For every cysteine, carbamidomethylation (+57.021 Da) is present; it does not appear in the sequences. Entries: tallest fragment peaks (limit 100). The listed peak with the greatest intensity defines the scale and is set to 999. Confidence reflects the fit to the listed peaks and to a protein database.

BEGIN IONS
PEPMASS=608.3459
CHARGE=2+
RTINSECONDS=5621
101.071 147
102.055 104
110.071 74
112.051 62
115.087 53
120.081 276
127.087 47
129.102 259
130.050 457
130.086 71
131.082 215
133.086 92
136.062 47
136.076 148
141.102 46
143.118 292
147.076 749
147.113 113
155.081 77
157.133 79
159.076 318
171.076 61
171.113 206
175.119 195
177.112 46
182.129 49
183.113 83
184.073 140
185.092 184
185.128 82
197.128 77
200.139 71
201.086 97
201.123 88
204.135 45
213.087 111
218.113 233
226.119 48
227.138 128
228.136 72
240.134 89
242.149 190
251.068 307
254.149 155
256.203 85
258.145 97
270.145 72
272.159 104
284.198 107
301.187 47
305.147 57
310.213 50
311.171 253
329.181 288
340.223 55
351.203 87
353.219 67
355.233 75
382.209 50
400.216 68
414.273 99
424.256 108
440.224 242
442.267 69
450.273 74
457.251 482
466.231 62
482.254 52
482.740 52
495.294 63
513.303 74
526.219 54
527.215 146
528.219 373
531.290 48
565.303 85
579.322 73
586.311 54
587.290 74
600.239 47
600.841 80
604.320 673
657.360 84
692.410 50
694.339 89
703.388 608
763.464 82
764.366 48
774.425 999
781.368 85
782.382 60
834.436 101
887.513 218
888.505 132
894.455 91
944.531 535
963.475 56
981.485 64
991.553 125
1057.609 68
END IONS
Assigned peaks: 175.12 (y1 +R), 457.25 (y4 +PGQ), 604.32 (y5 +F), 703.39 (y6 +V), 774.43 (y7 +A), 887.51 (y8 +L), 944.53 (y9 +G), 1057.61 (y10 +L), 159.08 (b2 +SA), 272.16 (b3 +L), 329.18 (b4 +G), 442.27 (b5 +L), 513.30 (b6 +A), 440.22 (y4-NH3), 587.29 (y5-NH3), 254.15 (b3-H2O), 311.17 (b4-H2O), 424.26 (b5-H2O), 495.29 (b6-H2O), 131.08 (a2), 301.19 (a4), 414.27 (a5), 127.09 (int. PG-CO), 143.12 (int. LG-CO), 155.08 (int. PG), 157.13 (int. AL-CO), 171.11 (int. LG), 185.13 (int. AL), 242.15 (int. ALG), 284.20 (int. LGL), 355.23 (int. ALGL), 101.07 (immonium Q), 120.08 (immonium F)
Plausible peptides:
  SALGLAVFPGQR (prob. 99%)
Elemental formula: C55H90N16O15
Calculated monoisotopic mass: 1214.6772 Da
Bond coverage: 8 of 11
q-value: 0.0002
Protein match: Plastid lipid-associated protein/fibrillin conserved domain-containing protein (D9Q98_001022, A0A9D4U057)
Observed mass: 1214.677 Da
Residues the ladder does not order: S1-A2, P9-Q11

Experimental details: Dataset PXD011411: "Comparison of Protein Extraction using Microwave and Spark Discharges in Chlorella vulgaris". Organism: Chlorella vulgaris. Experimental condition: material: whole cells; treatment: spark discharge; extract: pellet; time: directly processed. Proteins were cut into peptides with trypsin. Acquisition details: instrument Q Exactive, fragmentation HCD.